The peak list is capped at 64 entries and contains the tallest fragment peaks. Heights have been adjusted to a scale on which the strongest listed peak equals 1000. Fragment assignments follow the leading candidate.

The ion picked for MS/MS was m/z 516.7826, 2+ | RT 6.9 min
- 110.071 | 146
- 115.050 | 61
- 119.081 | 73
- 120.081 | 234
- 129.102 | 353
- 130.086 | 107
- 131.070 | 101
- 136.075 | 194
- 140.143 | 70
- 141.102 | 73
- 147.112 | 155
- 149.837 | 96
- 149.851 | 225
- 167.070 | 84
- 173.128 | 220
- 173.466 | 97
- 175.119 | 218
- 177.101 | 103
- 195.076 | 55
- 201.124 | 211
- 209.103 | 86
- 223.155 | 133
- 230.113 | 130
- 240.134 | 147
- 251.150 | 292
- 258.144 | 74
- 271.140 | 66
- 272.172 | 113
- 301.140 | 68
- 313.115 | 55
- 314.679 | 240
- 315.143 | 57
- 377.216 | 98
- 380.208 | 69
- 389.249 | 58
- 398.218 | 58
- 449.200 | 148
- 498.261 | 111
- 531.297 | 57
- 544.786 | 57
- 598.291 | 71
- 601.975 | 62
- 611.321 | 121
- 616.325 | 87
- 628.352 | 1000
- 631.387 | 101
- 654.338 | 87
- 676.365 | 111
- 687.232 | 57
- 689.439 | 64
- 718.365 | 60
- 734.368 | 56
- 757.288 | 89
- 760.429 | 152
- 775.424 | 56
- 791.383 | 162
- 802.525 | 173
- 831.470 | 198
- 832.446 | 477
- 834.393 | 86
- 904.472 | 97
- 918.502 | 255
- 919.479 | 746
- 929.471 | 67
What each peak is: y1 +R (175.12), y3 +K(+114.04)N (531.30), y4 +P (628.35), y4(2+) (314.68), y5 +F (775.42), y6 +G (832.45), y7 +S (919.48), b2 +IS (201.12), b3 +G (258.14), y4-NH3 (611.32), b3-H2O (240.13), a2 (173.13), F immonium (120.08)
Top hit: ISGFPK(+114.04)NR - 99%
PTMs: a diglycine remnant of ubiquitin on K6
Precursor error: -0.6 ppm
Share of listed intensity explained: 40%
Bonds covered: 6 of 7

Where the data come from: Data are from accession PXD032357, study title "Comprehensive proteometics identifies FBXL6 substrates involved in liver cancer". The sample derives from Mus musculus. Recorded for this sample: material: liver tissue; health: tumour-adjacent tissue. Protein cleavage by trypsin. Acquisition: HCD on Orbitrap Fusion.